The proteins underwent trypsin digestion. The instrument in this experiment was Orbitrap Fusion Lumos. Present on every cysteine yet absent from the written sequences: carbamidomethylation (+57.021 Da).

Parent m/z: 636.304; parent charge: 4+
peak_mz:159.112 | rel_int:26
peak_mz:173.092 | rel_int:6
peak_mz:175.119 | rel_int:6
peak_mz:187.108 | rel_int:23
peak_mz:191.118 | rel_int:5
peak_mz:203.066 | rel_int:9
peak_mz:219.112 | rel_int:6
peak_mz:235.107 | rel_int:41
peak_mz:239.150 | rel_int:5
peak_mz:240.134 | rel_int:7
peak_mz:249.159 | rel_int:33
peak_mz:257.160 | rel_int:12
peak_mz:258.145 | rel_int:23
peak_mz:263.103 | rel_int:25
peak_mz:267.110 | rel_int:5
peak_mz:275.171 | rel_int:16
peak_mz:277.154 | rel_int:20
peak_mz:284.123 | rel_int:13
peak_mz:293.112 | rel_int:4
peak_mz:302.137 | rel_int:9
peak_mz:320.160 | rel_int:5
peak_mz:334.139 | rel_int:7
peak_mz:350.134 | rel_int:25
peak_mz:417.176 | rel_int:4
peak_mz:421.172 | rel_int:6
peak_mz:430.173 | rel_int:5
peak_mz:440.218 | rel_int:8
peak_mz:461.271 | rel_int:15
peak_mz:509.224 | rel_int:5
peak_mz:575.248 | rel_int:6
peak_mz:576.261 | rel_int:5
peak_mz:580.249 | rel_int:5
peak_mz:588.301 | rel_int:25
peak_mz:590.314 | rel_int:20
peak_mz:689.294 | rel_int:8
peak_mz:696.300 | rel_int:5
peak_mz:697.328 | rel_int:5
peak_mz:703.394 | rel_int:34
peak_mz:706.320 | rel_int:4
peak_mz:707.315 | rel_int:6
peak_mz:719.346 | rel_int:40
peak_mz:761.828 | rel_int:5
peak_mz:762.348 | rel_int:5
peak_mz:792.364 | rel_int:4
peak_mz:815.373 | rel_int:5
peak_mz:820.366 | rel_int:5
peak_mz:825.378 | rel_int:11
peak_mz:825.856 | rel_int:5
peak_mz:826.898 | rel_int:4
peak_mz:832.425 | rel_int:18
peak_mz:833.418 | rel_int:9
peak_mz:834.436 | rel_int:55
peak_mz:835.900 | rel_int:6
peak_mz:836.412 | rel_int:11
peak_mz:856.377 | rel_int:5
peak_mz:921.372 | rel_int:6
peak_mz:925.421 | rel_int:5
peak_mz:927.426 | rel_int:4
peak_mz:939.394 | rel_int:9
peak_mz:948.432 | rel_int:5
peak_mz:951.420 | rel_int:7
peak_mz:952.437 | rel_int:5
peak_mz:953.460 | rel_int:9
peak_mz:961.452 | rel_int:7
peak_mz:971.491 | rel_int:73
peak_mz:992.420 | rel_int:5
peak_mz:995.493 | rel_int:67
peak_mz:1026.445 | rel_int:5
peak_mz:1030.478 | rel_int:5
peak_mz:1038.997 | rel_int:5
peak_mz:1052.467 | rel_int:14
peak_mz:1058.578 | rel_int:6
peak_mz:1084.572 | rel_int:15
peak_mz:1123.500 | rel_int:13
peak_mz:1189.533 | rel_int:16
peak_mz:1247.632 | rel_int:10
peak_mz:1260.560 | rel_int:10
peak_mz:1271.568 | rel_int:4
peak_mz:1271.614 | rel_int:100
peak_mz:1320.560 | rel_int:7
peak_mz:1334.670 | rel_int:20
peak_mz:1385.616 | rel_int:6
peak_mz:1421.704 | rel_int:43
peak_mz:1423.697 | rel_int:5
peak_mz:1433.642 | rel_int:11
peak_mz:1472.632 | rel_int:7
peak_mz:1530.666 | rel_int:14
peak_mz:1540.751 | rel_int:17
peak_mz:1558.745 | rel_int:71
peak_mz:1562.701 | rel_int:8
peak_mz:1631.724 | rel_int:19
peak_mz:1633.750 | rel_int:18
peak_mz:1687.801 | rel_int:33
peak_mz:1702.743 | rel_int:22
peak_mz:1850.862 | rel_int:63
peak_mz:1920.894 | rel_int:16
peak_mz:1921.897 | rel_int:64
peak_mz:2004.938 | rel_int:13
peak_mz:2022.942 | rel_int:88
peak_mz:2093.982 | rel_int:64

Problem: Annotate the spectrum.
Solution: 275.171 -> y2, 461.271 -> y4, 590.314 -> y5, 703.394 -> y6, 834.436 -> y7, 971.491 -> y8, 1084.572 -> y9, 1247.632 -> y10, 1334.670 -> y11, 1421.704 -> y12, 1558.745 -> y13, 1687.801 -> y14, 1850.862 -> y15, 1921.897 -> y16, 961.452 -> y16(2+), 2022.942 -> y17, 2093.982 -> y18, 187.108 -> b2, 302.137 -> b3, 257.160 -> y2-H2O, 258.145 -> y2-NH3, 1540.751 -> y13-H2O, 835.900 -> y14-NH3(2+), 952.437 -> y16-H2O(2+), 2004.938 -> y17-H2O, 1038.997 -> y18-NH3(2+), 284.123 -> b3-H2O, 1189.533 -> b21-H2O(2+), 159.112 -> a2, 173.092 -> int AT, 191.118 -> int FA-CO, 203.066 -> int SD, 219.112 -> int FA, 235.107 -> int AY, 263.103 -> int DF, 293.112 -> int YE, 320.160 -> int FAT, 334.139 -> int DFA, 350.134 -> int SDF, 421.172 -> int SDFA

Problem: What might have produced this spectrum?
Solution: VSDFATAYEHSSYIHMLESVQK
Est. probability: 0.99
Alternative assignments: none
Probably co-isolated: YIYLMGLQDR [z=2] - 175.119 -> y1, 277.154 -> b2, 440.218 -> b3, 719.346 -> y6, 832.425 -> y7, 995.493 -> y8